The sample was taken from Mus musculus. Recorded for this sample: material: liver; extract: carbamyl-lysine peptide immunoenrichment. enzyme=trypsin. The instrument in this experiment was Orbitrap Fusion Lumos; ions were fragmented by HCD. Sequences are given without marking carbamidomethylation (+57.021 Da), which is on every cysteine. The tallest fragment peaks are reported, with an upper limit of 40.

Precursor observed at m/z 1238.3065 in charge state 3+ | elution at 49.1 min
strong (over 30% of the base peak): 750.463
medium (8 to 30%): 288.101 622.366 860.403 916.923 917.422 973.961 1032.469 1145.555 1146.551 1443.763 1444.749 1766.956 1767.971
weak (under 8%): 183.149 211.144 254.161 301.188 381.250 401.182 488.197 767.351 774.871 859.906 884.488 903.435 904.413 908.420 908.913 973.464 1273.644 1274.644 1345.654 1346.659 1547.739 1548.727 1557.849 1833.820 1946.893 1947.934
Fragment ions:
mz,ion
301.19,y3+ +PGK
750.46,y7+
1273.64,y12+
1443.76,y14+ +GL
1766.96,y17+ +PLI
1146.55,b10+
1346.66,b12+ +SL
1548.73,b14+ +SD
774.87,b14++
860.40,b16++ +GN
1833.82,b17+ +N
917.42,b17++
1946.89,b18+ +I
973.96,b18++
908.42,b17-H2O++
908.91,b17-NH3++
183.15,int IP-CO
211.14,int IP
254.16,int PR
381.25,int PLIG
1274.64,y12+ iso1
Peptide: [Carbamyl]-MNLSAAHHQISLSDGNNIPLIGLGTYSDPRPVPGK 0.30